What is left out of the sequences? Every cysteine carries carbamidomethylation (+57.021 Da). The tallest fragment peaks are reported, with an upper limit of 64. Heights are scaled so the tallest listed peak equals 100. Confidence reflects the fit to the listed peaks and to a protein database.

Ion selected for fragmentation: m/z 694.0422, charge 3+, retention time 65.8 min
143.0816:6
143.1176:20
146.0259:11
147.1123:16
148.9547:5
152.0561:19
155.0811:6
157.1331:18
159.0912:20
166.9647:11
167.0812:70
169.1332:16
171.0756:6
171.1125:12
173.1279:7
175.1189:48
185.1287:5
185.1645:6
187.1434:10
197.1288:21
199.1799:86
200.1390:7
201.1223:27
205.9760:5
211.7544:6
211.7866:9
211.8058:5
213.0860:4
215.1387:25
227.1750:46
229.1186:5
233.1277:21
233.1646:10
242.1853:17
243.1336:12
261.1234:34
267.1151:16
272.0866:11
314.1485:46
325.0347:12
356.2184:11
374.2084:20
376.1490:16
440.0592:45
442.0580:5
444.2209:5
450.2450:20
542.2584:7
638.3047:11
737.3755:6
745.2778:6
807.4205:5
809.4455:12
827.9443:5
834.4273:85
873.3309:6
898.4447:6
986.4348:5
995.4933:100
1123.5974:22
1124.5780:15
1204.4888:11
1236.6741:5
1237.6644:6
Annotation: 175.1189 y1+ +R | 450.2450 y3+ +FQ | 898.4447 y7+ | 995.4933 y8+ +P | 1123.5974 y9+ +K | 1236.6741 y10+ +L | 227.1750 b2+ +LL | 356.2184 b3+ +E | 807.4205 b14-NH3++ | 199.1799 a2+ | 374.2084 internal PYL | 376.1490 internal DPY
Peptide call: LLEIDPYLKPYAVDFQR
Chance of being right: 99%
Modifications: none
Backbone bonds with an ion: 8 of 16
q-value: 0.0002
From protein: 1,4-alpha-glucan-branching enzyme (GBE1, Q04446)
Location: 31-47
Observed mass: 2079.105 Da
Residues the ladder does not order: I4-Y7, Y11-D14, F15-Q16

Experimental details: The biological material was derived from Homo sapiens. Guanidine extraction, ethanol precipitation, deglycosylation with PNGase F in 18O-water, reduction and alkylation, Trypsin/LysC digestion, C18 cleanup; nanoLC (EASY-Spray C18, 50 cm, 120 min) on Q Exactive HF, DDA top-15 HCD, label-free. Sample conditions: material: left anterior descending coronary artery, proximal segment. The proteins had been digested by trypsin. Mass spectrometer: Q Exactive HF. Fragmentation method: HCD.